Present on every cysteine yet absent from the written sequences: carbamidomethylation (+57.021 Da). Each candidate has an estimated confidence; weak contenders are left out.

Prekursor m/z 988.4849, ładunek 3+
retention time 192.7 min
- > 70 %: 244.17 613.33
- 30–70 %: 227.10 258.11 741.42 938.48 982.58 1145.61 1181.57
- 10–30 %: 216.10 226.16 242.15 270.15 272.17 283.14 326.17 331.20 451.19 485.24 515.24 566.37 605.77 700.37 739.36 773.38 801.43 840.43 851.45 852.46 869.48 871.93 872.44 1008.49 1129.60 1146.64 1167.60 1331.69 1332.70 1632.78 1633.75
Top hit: SSQSIVHTN(+0.98)GNTYLEWYLQKPGQSPK (prob. 0.55); else SSQSIVHTNGN(+0.98)TYLEWYLQKPGQSPK (prob. 0.15)
Explained peaks for the first candidate:
m/z 613.33: y6
m/z 244.17: y2
m/z 982.58: y9
m/z 741.42: y7
m/z 1145.61: y10
m/z 1181.57: y20++
m/z 216.10: int(SQ)
m/z 1332.70: y11 iso1
m/z 852.46: y8-NH3
m/z 226.16: y2-H2O
m/z 331.20: y3
m/z 869.48: y8
m/z 242.15: int(LQ)
m/z 485.24: b5-H2O
m/z 739.36: b7
m/z 840.43: b8
m/z 1331.69: y11
m/z 605.77: b12-NH3++

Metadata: Cleaved with trypsin. Run on Q Exactive HF, fragmented with HCD.